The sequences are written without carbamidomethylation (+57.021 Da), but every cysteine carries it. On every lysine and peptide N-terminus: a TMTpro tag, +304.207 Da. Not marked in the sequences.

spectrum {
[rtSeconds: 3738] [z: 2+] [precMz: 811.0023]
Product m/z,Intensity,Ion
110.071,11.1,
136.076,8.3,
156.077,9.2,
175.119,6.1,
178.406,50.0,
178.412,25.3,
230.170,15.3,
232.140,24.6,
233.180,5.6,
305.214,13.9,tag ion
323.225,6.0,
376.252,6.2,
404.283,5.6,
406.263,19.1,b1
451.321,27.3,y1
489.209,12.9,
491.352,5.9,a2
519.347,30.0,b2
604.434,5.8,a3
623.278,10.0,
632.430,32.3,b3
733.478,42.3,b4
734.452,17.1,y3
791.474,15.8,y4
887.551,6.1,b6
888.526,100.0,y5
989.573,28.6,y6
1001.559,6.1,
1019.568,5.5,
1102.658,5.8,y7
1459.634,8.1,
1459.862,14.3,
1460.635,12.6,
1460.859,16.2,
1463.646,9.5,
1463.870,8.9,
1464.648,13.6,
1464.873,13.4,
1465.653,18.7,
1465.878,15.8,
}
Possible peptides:
1. TLITPGPWK: almost certain, 99%
Modified residues: only the fixed ones | Molecular formula: C65[13C]14H127N13[15N]4O18 | Calculated monoisotopic mass: 1619.9896 Da | Bond coverage: 7 of 8 | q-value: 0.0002 | Neutral mass: 1619.990 Da | Residues the ladder does not order: P7-W8

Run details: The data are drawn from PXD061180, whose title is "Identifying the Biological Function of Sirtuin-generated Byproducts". The biological source of the sample is Homo sapiens. Recorded for this sample: strain: HCT116; material: cell lysate; extract: soluble fraction after 48-58 °C heat gradient; multiplexed treatments: water control, O-acetyl-ADP-ribose, ADP-ribose, nicotinamide, NAD, AMP (1 mM each). Proteolysis: trypsin. Mass spectrometer Orbitrap Fusion Lumos, fragmentation HCD.